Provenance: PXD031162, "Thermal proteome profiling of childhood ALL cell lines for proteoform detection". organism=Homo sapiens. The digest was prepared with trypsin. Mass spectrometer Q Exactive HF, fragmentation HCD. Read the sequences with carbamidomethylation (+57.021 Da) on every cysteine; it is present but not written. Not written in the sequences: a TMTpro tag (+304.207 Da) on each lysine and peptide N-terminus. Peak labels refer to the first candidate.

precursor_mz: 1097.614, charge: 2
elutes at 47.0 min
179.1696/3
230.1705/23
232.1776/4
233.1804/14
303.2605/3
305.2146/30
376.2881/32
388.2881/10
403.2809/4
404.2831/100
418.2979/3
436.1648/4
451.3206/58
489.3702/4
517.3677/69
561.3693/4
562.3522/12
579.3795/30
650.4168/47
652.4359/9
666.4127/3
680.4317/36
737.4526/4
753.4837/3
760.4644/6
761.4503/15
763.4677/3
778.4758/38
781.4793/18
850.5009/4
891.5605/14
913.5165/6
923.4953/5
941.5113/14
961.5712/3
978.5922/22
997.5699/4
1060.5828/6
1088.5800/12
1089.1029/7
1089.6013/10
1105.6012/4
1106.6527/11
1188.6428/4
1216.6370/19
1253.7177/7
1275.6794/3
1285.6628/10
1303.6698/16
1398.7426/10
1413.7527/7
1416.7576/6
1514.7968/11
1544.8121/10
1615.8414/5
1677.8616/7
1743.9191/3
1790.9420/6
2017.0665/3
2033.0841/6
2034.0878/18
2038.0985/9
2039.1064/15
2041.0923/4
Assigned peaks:
404.2831  b1
517.3677  b2
451.3206  y1
650.4168  y3
778.4758  y4
680.4317  b3
376.2881  a1
305.2146  cleaved tag
579.3795  y2
978.5922  y6
1216.6370  b7
781.4793  b4
1303.6698  b8
761.4503  y4-NH3
891.5605  y5
941.5113  b5
562.3522  y2-NH3
1088.5800  b6
1106.6527  y7
1514.7968  y10
1544.8121  b10
1285.6628  b8-H2O
1398.7426  b9-H2O
1089.6013  p-NH3(2+) isotope
652.4359  a3
1413.7527  y9
1253.7177  y8
1677.8616  y11
1089.1029  p-NH3(2+)
760.4644  y4-H2O
1790.9420  y12
913.5165  a5
1416.7576  b9
1060.5828  a6
1615.8414  b11
923.4953  b5-H2O
489.3702  a2
561.3693  y2-H2O
1188.6428  a7
436.1648  internal CFQ
1743.9191  b12
1275.6794  a8
753.4837  a4
763.4677  b4-H2O
961.5712  y6-NH3
Leading candidate: VLYTCFQSIQAQK
Match confidence: confident, 99%
Alternative assignments: none
Molecular formula: C87[13C]14H162N20[15N]4O27S
Monoisotopic mass: 2193.2113 Da
Precursor neutral mass: 2193.213 Da
Order taken from the database: none